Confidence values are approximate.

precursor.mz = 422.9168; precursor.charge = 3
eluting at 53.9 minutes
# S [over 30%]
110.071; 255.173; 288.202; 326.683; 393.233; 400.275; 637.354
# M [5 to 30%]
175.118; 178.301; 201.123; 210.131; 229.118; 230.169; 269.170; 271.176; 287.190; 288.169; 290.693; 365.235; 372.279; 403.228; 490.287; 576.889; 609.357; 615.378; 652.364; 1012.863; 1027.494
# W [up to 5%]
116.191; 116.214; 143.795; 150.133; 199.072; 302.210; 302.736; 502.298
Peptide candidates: {"(tmt)-GLHDLVDIR": "firm, 99%"}
Theoretical neutral mass: 1265.7295 Da
Mass error: -0.7 ppm
Cleavages seen: 8 of 8
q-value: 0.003
Protein: Bromodomain-containing protein 8 (Brd8, Q8R3B7)
Location: 567-575
Species: Mus musculus
Order not shown by the fragments: none
Fragment matches:
110.07 immonium H
175.12 y1+
201.12 internal-DL-CO
229.12 internal-DL
230.17 tag ion
269.17 b3++
271.18 y2-NH3+
287.19 b1+
288.20 y2+
326.68 b4++
372.28 a2+
400.28 b2+
403.23 y3+
502.30 y4+
615.38 y5+
652.36 b4+

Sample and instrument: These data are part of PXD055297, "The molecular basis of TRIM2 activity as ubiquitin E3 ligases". The study covers Homo sapiens and Mus musculus. Sample details: method: TMT isobaric labelling, high pH reversed-phase fractionation, nanoLC-MS/MS DDA; fraction: fraction 11. Digestion protease: trypsin. The technique used to fragment the peptides was HCD.